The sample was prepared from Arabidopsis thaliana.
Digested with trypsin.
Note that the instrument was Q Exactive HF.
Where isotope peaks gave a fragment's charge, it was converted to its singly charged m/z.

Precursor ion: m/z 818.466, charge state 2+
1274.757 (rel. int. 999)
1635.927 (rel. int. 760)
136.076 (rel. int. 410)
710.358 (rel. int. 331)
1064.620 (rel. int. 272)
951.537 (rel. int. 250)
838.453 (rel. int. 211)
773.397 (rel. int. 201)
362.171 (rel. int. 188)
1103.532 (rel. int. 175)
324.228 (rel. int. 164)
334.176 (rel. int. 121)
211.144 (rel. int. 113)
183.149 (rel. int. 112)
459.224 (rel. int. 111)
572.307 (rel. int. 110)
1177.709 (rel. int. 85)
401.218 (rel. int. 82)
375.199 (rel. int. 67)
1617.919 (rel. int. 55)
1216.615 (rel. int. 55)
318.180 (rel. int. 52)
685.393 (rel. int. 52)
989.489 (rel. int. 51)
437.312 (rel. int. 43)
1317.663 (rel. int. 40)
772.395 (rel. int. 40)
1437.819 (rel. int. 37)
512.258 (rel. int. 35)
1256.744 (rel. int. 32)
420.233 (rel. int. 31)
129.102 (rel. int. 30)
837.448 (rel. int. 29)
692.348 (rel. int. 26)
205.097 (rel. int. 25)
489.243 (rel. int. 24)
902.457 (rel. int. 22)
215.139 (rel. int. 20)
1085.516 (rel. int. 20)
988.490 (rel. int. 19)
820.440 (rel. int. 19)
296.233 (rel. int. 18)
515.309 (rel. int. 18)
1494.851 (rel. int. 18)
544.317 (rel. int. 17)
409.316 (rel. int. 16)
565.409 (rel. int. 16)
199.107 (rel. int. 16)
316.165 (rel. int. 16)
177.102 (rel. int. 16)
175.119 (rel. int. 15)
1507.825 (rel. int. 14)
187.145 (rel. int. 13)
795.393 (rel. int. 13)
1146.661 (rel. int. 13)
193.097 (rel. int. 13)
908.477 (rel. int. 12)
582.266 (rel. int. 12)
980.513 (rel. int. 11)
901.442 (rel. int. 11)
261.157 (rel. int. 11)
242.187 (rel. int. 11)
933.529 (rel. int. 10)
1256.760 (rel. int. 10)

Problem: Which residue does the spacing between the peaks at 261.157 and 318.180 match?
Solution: The gap is 57.023, which matches glycine (G), residue mass 57.021.

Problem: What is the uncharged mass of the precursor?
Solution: 1634.917 Da, calculated as (m/z − 1.00728) × 2.

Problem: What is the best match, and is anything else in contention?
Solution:
* [Formyl]-IGYPIIIKPTHGGGGK	90%

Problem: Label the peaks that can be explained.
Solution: 129.10: y1-18 | 136.08: immonium Y | 183.15: PI-28 internal | 199.11: b2 | 211.14: PI internal | 242.19: IK internal | 261.16: y3 | 318.18: y4 | 324.23: PII internal | 334.18: a3 | 362.17: b3 | 375.20: y5 | 437.31: PIII internal | 459.22: b4 | 512.26: y6 | 565.41: PIIIK internal | 572.31: b5 | 685.39: b6 | 692.35: y8-18 | 710.36: y8 | 820.44: y9-18 | 838.45: y9 | 933.53: y10-18 | 951.54: y10 | 1064.62: y11 | 1177.71: y12 | 1256.74: y13-18 | 1274.76: y13 | 1437.82: y14 | 1494.85: y15 | 1635.93: precursor